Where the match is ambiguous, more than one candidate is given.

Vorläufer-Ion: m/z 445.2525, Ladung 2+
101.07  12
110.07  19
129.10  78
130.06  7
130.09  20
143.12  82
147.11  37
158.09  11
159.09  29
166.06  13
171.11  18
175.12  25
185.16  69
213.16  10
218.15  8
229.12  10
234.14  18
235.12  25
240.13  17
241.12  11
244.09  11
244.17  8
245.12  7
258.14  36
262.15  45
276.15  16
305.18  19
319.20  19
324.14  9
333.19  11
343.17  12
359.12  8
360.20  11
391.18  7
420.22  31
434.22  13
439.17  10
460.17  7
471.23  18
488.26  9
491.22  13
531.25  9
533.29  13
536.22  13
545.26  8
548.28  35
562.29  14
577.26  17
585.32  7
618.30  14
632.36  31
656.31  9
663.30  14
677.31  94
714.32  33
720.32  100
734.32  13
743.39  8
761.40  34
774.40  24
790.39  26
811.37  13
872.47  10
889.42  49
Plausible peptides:
* KEVLDASK	99%
Mods: none; Theoretical neutral mass: 888.4916 Da; Precursor error: -1.3 ppm; Bonds covered: 6 of 7; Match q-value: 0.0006; Order not shown by the fragments: L4-D5
Peak assignments:
mz,ion
129.10,y1-H2O
147.11,y1
258.14,b2
761.40,y7
632.36,y6
130.09,y1-NH3
305.18,y3
234.14,y2
240.13,b2-H2O
533.29,y5
241.12,b2-NH3
743.39,b7
585.32,b5

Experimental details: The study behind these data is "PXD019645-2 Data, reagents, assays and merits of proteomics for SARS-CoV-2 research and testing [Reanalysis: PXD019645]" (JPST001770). The protease used was trypsin. Spectra from Orbitrap Fusion Lumos.